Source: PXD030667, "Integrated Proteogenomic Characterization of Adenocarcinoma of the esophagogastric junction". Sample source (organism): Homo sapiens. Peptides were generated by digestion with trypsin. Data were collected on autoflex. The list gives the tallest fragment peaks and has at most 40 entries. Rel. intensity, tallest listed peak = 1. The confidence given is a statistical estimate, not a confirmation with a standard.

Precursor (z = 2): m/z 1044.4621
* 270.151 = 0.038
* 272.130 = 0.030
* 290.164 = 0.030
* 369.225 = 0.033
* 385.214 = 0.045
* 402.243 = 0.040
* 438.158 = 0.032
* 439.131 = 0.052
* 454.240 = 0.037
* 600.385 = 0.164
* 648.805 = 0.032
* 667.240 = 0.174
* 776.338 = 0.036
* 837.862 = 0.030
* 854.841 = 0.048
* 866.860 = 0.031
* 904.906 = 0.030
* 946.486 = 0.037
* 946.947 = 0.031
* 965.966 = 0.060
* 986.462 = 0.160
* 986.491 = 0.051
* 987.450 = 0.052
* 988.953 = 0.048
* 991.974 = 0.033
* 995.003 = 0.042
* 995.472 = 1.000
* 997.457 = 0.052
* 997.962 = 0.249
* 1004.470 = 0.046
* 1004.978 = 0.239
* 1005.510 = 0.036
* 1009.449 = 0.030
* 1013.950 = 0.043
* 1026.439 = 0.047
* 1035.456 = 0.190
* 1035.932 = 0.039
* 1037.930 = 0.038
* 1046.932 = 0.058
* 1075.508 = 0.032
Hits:
1) RDS[Phospho]LDSSTEASGSDVVLGGR | 0.90
Theoretical neutral mass: 2086.9168 Da
Mass error: -3.4 ppm
Taxon: Homo sapiens
Neutral mass: 2086.910 Da
Order not shown by the fragments: R1-S3, L4-D5, S6-A10, S11-V16, L17-R20
Marked peaks: y4 at 402.24; y10 at 946.49; b3 at 439.13; b5 at 667.24; y4-NH3 at 385.21; b4-H3PO4 at 454.24; prec-H3PO4++ at 995.47; prec-H2O++ at 1035.46